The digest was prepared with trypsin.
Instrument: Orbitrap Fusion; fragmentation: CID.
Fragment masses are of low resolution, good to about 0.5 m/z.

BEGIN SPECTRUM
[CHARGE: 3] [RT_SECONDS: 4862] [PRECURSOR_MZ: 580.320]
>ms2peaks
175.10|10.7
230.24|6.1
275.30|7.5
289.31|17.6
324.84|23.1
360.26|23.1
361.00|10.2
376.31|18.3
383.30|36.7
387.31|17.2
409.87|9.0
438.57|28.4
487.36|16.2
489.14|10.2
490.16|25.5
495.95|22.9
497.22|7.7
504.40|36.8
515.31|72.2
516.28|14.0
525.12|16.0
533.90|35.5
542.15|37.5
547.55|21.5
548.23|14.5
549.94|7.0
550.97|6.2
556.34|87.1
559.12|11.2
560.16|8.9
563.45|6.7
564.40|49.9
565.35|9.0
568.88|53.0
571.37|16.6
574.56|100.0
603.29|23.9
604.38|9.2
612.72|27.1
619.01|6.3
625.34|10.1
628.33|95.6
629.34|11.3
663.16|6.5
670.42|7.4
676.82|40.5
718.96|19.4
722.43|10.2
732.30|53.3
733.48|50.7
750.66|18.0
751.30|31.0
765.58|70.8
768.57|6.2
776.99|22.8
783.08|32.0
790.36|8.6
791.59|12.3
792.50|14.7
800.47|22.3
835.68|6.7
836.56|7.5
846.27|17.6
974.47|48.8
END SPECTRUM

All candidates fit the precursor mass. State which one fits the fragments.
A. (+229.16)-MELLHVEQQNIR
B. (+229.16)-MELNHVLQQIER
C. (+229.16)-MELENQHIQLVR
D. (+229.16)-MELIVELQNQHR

(+229.16)-MELENQHIQLVR, candidate C. Counting the matched b and y ions gives 7 for A, 8 for B, 20 for C and 7 for D.

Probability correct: 99%
Assignments:
m/z 175.10: y(1)
m/z 387.31: y(3)
m/z 515.31: y(4)
m/z 628.33: y(5)
m/z 383.30: y(6)++
m/z 504.40: y(8)++
m/z 568.88: y(9)++
m/z 625.34: y(10)++
m/z 490.16: b(2)
m/z 603.29: b(3)
m/z 732.30: b(4)
m/z 846.27: b(5)
m/z 974.47: b(6)
m/z 556.34: b(7)++
m/z 612.72: b(8)++
m/z 676.82: b(9)++
m/z 783.08: b(11)++
m/z 497.22: y(4)-H2O
m/z 574.56: precursor-H2O+++
m/z 516.28: y(4) 13C
m/z 604.38: b(3) 13C
m/z 629.34: y(5) 13C